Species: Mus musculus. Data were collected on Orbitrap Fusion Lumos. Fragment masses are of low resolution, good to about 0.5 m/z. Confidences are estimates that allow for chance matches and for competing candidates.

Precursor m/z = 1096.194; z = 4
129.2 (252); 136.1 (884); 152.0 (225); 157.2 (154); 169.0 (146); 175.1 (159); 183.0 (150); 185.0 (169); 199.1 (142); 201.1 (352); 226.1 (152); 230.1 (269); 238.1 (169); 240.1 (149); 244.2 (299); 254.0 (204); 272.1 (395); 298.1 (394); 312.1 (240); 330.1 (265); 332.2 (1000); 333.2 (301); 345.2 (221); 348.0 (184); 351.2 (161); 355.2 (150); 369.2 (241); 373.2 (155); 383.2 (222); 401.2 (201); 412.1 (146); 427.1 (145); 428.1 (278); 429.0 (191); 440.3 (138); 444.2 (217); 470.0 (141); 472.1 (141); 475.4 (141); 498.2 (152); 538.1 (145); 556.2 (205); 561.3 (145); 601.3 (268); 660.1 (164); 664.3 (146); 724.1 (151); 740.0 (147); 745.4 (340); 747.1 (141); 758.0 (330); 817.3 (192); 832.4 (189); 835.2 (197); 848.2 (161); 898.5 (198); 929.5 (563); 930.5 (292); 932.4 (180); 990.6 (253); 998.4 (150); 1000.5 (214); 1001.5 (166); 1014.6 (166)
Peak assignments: no ion series assigned
Assignment: not identified
Neutral mass: 4380.747 Da